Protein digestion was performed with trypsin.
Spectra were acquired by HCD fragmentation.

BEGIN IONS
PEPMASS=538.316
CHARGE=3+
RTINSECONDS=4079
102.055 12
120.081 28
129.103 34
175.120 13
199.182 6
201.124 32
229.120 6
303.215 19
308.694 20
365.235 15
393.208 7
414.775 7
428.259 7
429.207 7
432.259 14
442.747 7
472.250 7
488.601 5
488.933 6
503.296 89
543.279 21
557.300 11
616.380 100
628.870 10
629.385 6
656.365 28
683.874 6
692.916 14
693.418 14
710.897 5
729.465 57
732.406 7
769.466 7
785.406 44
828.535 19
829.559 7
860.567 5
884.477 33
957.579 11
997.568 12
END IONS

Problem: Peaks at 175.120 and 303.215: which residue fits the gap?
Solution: A difference of 128.095 is observed; it matches lysine (K), residue mass 128.095.

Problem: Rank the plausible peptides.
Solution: DLKDAIEVLIAEKR
Conf.: 0.99

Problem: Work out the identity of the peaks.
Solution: 175.120 y1; 303.215 y2; 432.259 y3; 503.296 y4; 616.380 y5; 308.694 y5++; 729.465 y6; 365.235 y6++; 828.535 y7; 414.775 y7++; 957.579 y8; 628.870 y11++; 692.916 y12++; 229.120 b2; 543.279 b5; 656.365 b6; 785.406 b7; 393.208 b7++; 884.477 b8; 442.747 b8++; 997.568 b9; 201.124 a2; 102.055 imm(E); 693.418 y12++ 13C

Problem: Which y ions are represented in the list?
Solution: y1, y2, y3, y4, y5, y6, y7, y8, y11 and y12.

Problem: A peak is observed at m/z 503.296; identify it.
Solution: The peak at m/z 503.296 is the ion y4, which here means the last 4 residues (AEKR), charge 1+.

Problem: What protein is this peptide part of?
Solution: Aromatase (CYP19A1, P11511), residues 250 to 263.